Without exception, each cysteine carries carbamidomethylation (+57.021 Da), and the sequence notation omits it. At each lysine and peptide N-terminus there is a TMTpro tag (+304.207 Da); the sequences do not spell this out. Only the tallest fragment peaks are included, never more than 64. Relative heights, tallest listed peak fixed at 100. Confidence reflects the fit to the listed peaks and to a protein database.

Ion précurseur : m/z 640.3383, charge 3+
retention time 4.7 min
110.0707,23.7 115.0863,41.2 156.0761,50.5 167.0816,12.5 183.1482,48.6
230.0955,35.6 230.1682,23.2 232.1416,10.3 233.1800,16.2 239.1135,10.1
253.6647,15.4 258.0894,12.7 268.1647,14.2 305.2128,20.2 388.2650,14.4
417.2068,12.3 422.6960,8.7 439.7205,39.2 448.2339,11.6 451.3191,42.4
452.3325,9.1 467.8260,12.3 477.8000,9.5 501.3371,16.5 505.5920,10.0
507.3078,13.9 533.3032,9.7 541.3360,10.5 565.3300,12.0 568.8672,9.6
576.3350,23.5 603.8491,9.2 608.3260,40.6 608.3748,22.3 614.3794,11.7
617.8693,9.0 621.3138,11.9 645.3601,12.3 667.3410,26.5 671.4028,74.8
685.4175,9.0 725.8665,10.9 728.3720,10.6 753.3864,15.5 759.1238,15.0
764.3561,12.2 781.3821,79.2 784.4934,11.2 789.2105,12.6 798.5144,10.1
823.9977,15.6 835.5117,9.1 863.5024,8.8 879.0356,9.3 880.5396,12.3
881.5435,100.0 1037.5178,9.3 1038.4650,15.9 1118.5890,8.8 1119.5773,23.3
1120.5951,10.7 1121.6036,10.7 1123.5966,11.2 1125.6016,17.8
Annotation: 451.3191 y1+ +K; 614.3794 y2+ +Y; 671.4028 y3+ +G; 784.4934 y4+ +L; 881.5435 y5+ +P; 507.3078 b2+ +TT; 667.3410 b3+ +C; 781.3821 b4+ +N; 1038.4650 b6+ +PC; 1121.6036 y7-NH3+; 764.3561 b4-NH3+; 753.3864 a4+; 268.1647 int. PLG; 305.2128 tag ion
Top candidate: TTCNPCPLGYK [high]
Modifications: only the fixed ones; Elemental formula: C71[13C]14H137N17[15N]4O24S2; Bond coverage: 8 of 10; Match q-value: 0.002; Source protein: von Willebrand factor (VWF, P04275); Residues: 2622-2632; Observed mass: 1917.993 Da; Order taken from the database: T1-T2, P5-C6

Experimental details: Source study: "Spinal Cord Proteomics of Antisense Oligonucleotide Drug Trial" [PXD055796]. Sample species: Homo sapiens. Urea lysis, LysC/trypsin digestion, HLB desalting, TMT labelling with a pooled internal standard per batch, high-pH reversed-phase offline fractionation, nano C18 180-min gradient, data-dependent HCD MS/MS on Orbitrap Astral. Experimental condition: run type: fraction series; material: spinal cord tissue; extract: high-pH reversed-phase peptide fraction; fraction: 05. Protein digestion was performed with trypsin. MS/MS on Orbitrap Astral, fragmentation by HCD.